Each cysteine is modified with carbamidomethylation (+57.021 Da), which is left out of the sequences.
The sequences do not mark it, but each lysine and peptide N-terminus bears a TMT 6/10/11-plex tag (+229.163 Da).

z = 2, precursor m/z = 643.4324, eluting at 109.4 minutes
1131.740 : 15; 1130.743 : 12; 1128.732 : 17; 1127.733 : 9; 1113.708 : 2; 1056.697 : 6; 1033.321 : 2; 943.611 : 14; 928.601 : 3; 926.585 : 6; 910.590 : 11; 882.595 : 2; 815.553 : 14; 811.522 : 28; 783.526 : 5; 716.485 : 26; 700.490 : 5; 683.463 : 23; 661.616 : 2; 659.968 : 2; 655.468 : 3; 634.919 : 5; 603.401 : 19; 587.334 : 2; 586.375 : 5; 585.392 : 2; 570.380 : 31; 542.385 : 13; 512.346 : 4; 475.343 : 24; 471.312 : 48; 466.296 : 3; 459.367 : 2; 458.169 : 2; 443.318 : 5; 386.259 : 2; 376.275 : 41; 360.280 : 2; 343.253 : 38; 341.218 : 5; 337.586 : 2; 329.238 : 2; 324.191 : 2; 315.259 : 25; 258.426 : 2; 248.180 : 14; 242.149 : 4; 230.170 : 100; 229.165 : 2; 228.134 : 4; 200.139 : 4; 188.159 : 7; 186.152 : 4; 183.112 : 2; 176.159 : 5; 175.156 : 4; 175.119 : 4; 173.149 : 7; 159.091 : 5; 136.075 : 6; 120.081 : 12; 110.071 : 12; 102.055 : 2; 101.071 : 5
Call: LQVLQVK [almost certain]
Monoisotopic mass: 1284.8535 Da
Mass error: -2.5 ppm
Organism: Mus musculus
Explained peaks:
ion	m/z
Imm-Q	101.071
internal QV-CO	200.139
internal QV	228.134
intact tag	230.170
internal LQ	242.149
a1	315.259
internal QVL	341.218
b1	343.253
y1	376.275
a2	443.318
b2	471.312
y2	475.343
a3	542.385
b3	570.380
y3-H2O	585.392
y3-NH3	586.375
y3	603.401
p-NH3^2+	634.919
a4	655.468
b4	683.463
y4	716.485
a5	783.526
b5	811.522
y5	815.553
a6	882.595
b6	910.590
y6-NH3	926.585
y6	943.611

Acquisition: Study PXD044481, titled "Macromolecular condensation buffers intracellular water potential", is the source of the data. The origin of the sample is Mus musculus. Experimental condition: material: primary lung fibroblasts; tmt channels: control, hypoosmotic, hyperosmotic, low temperature, high temperature (duplicates) mixed in one run. Proteins were proteolysed with trypsin. The fragmentation method was HCD, and the measurements were made on Q Exactive.